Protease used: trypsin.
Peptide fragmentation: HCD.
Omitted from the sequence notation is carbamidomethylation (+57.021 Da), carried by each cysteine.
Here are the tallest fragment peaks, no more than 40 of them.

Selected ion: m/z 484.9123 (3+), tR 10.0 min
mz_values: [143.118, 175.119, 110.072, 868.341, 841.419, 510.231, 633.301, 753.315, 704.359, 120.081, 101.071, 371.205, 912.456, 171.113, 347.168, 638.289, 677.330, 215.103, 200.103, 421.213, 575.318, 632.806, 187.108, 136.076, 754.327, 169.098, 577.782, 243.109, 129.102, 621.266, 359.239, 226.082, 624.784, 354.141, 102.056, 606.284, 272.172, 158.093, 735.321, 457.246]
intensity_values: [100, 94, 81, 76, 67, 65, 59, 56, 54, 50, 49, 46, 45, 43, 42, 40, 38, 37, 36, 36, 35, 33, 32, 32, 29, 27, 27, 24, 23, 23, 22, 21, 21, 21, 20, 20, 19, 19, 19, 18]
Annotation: y1 at 175.119, y3 at 359.239, y5 at 575.318, y6 at 704.359, y7 at 841.419, y7(2+) at 421.213, y8 at 912.456, y10(2+) at 577.782, y12(2+) at 677.330, b2 at 171.113, y1-NH3 at 158.093, y11-H2O(2+) at 632.806, y11-NH3(2+) at 633.301, a2 at 143.118, AQ internal at 200.103, QN internal at 243.109, HES internal at 354.141, Imm-Q at 101.071, Imm-E at 102.056, Imm-H at 110.072
Match: VAQNQAHESELAR
Est. probability: 99%
Chemical formula: C59H97N21O22
Share of listed intensity explained: 56%